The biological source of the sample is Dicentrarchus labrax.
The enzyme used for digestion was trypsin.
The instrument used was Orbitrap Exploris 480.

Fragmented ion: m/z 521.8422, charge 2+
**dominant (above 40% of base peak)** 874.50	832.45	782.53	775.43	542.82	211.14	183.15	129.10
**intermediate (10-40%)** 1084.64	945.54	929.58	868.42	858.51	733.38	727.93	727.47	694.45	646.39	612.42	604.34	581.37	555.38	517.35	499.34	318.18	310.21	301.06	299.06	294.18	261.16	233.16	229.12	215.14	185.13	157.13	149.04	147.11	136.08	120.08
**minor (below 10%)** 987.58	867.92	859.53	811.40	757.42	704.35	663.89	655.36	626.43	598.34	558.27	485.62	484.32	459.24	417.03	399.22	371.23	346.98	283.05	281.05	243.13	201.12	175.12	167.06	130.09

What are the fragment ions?
129.10 = y1-H2O, 782.53 = y7, 120.08 = F immonium, 233.16 = a2, 499.34 = y4, 318.18 = b3, 147.11 = y1, 612.42 = y5, 310.21 = internal LPV, 261.16 = b2, 130.09 = y1-NH3

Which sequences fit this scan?
IFGLLPVRK, 0.99
Another precursor seems to contribute: IAMTAPVIVK (2+, m/z 521.82): 185.13 = b2, 555.38 = y5, 626.43 = y6, 727.47 = y7, 858.51 = y8